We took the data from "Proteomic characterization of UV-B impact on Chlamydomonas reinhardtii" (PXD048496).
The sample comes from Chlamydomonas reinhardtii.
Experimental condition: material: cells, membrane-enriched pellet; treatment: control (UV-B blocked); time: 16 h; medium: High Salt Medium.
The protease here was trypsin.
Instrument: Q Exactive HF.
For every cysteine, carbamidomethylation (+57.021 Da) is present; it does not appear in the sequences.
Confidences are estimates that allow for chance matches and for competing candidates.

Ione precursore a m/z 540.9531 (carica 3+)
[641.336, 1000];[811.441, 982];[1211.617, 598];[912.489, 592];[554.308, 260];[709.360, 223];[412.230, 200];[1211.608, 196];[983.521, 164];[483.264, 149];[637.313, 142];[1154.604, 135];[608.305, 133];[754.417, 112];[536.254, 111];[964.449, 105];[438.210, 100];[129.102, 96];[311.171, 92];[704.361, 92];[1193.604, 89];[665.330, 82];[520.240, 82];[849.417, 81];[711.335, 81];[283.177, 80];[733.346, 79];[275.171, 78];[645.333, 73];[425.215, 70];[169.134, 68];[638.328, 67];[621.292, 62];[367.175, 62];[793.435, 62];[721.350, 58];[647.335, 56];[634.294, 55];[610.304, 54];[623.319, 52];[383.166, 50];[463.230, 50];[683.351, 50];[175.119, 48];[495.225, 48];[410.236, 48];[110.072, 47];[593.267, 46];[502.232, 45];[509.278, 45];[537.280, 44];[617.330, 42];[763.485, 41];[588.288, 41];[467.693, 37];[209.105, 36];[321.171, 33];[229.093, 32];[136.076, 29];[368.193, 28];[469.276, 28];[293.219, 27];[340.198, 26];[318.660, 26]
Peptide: VGGPVGGNATGLSAAHAGK (confidence 0.99)
Modified residues: none; Chemical formula: C68H113N23O23; Theoretical neutral mass: 1619.8380 Da; Mass error: -0.3 ppm; Backbone bonds with an ion: 13 of 18; Protein match: GYF domain-containing protein (CHLRE_09g396326v5, A0A2K3DEK7); Location: 97-115; Residues the ladder does not order: V1-G3, G7-N8, A17-K19
Peak assignments: 110.072: immonium H | 129.102: a2 | 209.105: internal AH | 229.093: internal GGN | 275.171: y3 | 283.177: a4 | 311.171: b4 | 321.171: y7++ | 367.175: internal SAAH | 410.236: b5 | 412.230: y4 | 425.215: internal PVGGN | 483.264: y5 | 537.280: y6-NH3 | 554.308: y6 | 621.292: b8-NH3 | 623.319: y7-H2O | 638.328: b8 | 641.336: y7 | 647.335: y15-NH3++ | 665.330: b16-NH3++ | 704.361: y16++ | 709.360: b9 | 754.417: y8 | 793.435: y9-H2O | 811.441: y9 | 849.417: b11-H2O | 912.489: y10 | 983.521: y11 | 1154.604: y13 | 1193.604: y14-H2O | 1211.617: y14